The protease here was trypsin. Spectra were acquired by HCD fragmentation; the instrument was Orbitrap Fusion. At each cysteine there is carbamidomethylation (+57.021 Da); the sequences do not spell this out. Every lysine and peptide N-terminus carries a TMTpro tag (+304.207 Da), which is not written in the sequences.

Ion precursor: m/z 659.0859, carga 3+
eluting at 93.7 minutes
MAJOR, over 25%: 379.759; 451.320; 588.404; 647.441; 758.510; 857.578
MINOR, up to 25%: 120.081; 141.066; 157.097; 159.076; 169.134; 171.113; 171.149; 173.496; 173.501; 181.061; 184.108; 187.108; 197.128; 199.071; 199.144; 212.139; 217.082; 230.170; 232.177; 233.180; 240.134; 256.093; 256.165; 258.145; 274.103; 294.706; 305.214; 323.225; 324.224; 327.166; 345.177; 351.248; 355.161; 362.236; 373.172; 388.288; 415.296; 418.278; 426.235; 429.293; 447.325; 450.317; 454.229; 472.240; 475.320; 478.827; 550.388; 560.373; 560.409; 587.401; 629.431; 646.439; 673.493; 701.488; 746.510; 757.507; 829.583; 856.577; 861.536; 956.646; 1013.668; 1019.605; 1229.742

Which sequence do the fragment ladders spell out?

The neutral mass of the precursor (m/z 659.0859, 3+) is 1974.236 Da.

y ladder from the C-terminus, baseline water + proton = 19.018:
y1 451.320: +432.302 = K(+304.21)
y2 550.388: +99.068 = V
y3 647.441: +97.053 = P
y4 746.510: +99.069 = V
y5 861.536: +115.026 = D
y7 1019.605: +158.069 = a mass that would fit A + S, or G + T
Subtract the last y ion from the whole peptide (MH+): 955.64 = a gap, not read here

b ladder (N-terminus first), start = proton (1.007):
b1 362.236: +361.229 = G with the terminal +304.21
b2 475.320: +113.084 = L/I
b3 588.404: +113.084 = L/I
b4 701.488: +113.084 = L/I
b5 758.510: +57.022 = G
b6 857.578: +99.068 = V
b7 956.646: +99.068 = V
b8 1013.668: +57.022 = G
b10 1229.742: +216.074 = a mass that would fit D + T, or E + S

Given the precursor mass, the b ion at 1013.668 and the y ion at 861.536 break bonds that are 101.05 apart: T

Sequence matched: GILLGVVGTDVPVK (theoretical mass 1974.237 Da). These steps cannot tell L from I.

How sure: 0.99
Peak identities:
451.32 y_1
550.39 y_2
647.44 y_3
324.22 y_3(2+)
746.51 y_4
861.54 y_5
1019.61 y_7
362.24 b_1
475.32 b_2
588.40 b_3
701.49 b_4
758.51 b_5
857.58 b_6
956.65 b_7
1013.67 b_8
1229.74 b_10
629.43 y_3-18
447.33 a_2
560.41 a_3
673.49 a_4
829.58 a_6
141.07 internal GT-18
157.10 internal GV
159.08 internal GT
169.13 internal VP-28
171.11 internal LG
171.15 internal VV-28
197.13 internal VP
199.07 internal TD-18
199.14 internal VV
217.08 internal TD
240.13 internal VGT-18
256.09 internal GTD-18
256.17 internal GVV
258.15 internal VGT
274.10 internal GTD
373.17 internal VGTD
305.21 whole tag